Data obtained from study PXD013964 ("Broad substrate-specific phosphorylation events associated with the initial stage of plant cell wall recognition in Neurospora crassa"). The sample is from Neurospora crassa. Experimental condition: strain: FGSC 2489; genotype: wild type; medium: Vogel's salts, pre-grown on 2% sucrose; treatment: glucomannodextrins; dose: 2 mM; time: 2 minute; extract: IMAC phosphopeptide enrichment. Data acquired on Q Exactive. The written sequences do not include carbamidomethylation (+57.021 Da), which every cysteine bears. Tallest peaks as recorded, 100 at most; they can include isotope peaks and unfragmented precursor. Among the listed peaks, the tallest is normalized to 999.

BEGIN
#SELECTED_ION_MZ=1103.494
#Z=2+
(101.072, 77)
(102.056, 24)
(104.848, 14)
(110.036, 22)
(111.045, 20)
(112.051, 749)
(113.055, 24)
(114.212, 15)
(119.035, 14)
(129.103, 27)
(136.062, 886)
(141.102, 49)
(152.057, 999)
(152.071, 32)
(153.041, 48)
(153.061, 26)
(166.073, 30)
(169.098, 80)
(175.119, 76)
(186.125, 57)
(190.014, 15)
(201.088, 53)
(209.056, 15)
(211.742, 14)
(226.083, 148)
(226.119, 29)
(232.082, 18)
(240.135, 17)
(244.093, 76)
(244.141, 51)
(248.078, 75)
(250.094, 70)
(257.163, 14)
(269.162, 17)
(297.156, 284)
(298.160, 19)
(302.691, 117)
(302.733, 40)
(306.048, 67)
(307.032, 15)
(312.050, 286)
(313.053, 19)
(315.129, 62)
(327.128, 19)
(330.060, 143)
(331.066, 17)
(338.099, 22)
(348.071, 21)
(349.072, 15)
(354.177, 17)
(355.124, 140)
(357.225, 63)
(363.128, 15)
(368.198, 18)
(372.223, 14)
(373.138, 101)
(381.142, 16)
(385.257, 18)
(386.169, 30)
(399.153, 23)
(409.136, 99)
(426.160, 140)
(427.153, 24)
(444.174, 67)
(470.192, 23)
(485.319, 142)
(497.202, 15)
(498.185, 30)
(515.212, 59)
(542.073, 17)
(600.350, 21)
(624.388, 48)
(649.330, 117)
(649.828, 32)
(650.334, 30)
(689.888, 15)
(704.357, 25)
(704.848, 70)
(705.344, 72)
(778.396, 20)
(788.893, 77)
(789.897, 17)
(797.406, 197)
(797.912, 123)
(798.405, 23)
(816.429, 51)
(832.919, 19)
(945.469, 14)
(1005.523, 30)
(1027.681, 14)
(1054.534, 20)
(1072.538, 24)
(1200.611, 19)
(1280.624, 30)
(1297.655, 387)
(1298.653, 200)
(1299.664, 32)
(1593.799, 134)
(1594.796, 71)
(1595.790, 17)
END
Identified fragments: 175.119 is y1 +R; 244.093 is b2 +EN; 373.138 is b3 +E; 444.174 is b4 +A; 515.212 is b5 +A; 244.141 is y2-H3PO4; 357.225 is y3-H3PO4; 485.319 is y4-H3PO4; 600.350 is y5-H3PO4; 816.429 is y7-H3PO4; 1072.538 is y9-H3PO4; 1200.611 is y10-H3PO4; 1297.655 is y11-H3PO4; 649.330 is y11-H3PO4^2; 1593.799 is y14-H3PO4; 797.406 is y14-H3PO4^2; 832.919 is y15-H3PO4^2; 226.083 is b2-H2O; 355.124 is b3-H2O; 426.160 is b4-H2O; 427.153 is b4-NH3; 497.202 is b5-H2O; 498.185 is b5-NH3; 102.056 is a1; 240.135 is internal AAP; 297.156 is internal PAQ; 315.129 is internal NEA; 354.177 is internal QPQ; 368.198 is internal APAQ; 386.169 is internal NEAA; 650.334 is internal PAQPQQ; 101.072 is immonium Q; 298.160 is internal PAQ isotope; 649.828 is y11-H3PO4^2 isotope; 797.912 is y14-H3PO4^2 isotope; 798.405 is y14-H3PO4^2 2nd isotope; 1298.653 is y11-H3PO4 isotope; 1299.664 is y11-H3PO4 2nd isotope; 1594.796 is y14-H3PO4 isotope; 1595.790 is y14-H3PO4 2nd isotope
Likeliest peptide: ENEAAPAQPQQQSEDKIS[Phospho]R
P(correct): 0.99
Modified residues: phosphorylation on S18 | Calculated mass: 2204.9699 Da | Matched intensity: 39% | Measured neutral mass: 2204.973 Da